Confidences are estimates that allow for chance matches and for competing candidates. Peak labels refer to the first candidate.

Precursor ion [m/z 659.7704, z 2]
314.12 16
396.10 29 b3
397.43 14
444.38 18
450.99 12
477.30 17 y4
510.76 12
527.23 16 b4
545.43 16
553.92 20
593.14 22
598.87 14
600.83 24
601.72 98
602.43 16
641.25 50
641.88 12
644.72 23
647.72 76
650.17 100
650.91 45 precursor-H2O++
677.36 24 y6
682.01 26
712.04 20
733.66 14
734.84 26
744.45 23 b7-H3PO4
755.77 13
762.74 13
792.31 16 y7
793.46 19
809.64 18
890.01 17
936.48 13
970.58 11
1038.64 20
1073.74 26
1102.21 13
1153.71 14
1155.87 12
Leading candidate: S[+79.9663]IDMDTVQSSR
ID confidence: near certain
Close rivals: nothing close
Calculated monoisotopic mass: 1317.5272 Da
Precursor error: -0.7 ppm
Intensity explained: 17%
Bonds covered: 4 of 10
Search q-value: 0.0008
Observed mass: 1317.526 Da
Residues whose order the peaks leave open: S1-D3, T6-V7, Q8-R11

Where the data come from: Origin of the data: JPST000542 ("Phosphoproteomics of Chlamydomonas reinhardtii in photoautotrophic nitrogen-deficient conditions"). The sample: organism: Chlamydomonas reinhardtii; material: cells; genotype: tar1-1 mutant; medium: photoautotrophic, nitrogen-deficient, air with 5% CO2. Protein cleavage by trypsin. Acquired on LTQ Orbitrap. Fragment masses are of low resolution, good to about 0.5 m/z.